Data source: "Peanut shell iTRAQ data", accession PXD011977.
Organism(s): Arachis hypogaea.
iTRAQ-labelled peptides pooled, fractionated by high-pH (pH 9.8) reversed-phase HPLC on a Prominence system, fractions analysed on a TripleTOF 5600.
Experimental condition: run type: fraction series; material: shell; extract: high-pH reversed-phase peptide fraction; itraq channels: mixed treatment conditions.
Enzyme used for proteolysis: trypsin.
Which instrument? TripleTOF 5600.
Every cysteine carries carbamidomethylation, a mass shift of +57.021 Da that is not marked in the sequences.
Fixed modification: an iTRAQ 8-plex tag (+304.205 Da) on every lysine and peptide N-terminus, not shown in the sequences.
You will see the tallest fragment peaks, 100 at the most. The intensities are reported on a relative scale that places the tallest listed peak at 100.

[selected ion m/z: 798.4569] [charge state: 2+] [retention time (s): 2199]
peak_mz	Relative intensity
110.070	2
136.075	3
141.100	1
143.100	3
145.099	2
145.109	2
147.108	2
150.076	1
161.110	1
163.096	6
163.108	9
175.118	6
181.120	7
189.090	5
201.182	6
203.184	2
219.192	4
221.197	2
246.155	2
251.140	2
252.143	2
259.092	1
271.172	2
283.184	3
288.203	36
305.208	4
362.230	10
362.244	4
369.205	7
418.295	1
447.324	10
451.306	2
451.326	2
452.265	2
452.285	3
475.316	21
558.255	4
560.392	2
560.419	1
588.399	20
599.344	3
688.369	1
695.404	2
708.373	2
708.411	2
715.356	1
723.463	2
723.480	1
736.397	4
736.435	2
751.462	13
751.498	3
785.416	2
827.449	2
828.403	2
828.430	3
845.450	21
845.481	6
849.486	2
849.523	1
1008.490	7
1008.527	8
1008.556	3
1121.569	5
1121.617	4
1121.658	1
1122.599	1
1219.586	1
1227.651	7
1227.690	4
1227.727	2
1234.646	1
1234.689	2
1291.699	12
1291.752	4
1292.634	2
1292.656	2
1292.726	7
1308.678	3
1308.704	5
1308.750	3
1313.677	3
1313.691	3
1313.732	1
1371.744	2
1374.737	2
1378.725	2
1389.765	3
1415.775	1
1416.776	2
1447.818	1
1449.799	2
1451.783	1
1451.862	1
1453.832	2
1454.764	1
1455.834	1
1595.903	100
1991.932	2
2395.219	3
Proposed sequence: GLIYPPFTDIR
Assignment confidence: moderate, 70%
Other candidates: none of these (very weak, 30%)
Fragment annotation:
| m/z | ion |
|---|---|
| 1595.903 | precursor |
| 288.203 | y2 |
| 845.450 | y7 |
| 475.316 | b2 |
| 588.399 | b3 |
| 751.462 | b4 |
| 362.230 | b1 |
| 447.324 | a2 |
| 1008.527 | y8 |
| 175.118 | y1 |
| 1308.704 | b9 |
| 558.255 | internal PPFTD |
| 1121.617 | y9 |
| 136.075 | Y immonium |
| 828.430 | y7-NH3 |
| 723.463 | a4 |
| 1234.689 | y10 |
| 271.172 | y2-NH3 |
| 827.449 | y7-H2O |